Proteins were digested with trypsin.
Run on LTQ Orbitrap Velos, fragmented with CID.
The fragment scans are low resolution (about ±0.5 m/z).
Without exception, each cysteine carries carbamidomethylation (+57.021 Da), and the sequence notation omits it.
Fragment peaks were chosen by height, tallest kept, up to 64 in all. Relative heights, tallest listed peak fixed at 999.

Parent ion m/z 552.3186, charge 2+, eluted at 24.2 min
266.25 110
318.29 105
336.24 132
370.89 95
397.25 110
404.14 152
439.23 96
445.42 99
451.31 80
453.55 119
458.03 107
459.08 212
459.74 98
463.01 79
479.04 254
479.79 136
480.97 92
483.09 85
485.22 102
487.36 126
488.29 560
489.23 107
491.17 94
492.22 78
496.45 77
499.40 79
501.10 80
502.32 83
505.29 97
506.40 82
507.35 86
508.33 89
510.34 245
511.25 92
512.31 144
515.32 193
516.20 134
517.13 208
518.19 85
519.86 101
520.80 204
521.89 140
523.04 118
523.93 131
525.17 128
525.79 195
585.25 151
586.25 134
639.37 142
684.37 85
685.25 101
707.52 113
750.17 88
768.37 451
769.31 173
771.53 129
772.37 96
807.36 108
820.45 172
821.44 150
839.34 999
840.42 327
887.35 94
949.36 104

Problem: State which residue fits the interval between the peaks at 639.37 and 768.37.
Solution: The residue matching the gap of 129.00 is glutamate (E), residue mass 129.04.

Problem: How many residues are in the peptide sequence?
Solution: It has 10 residues.

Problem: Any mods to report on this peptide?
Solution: Yes, the following: a heavy SILAC label on K3 and a heavy SILAC label on K10.

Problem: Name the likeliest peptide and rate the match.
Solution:
* GAK[Label:13C(6)15N(2)]AEEILEK[Label:13C(6)15N(2)] (confidence 99%)

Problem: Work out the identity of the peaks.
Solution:
y3 397.25
y4 510.34
y5 639.37
y6 768.37
y7 839.34
y8++ 488.29
y9++ 523.93
b4 336.24
b8 820.45
y4 iso1 511.25
y6 iso1 769.31
y7 iso1 840.42

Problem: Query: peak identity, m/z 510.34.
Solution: The peak at m/z 510.34 comes from y4, that is, the last 4 residues (ILEK), charge 1+.

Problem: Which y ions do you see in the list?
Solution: y3, y4, y5, y6, y7, y8 and y9.

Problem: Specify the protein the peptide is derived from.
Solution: Large ribosomal subunit protein uL5 (RPL11, P62913), residues 76 to 85.

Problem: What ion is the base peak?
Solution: Ion y7 is the peak at m/z 839.34: the last 7 residues (AEEILEK), charge 1+.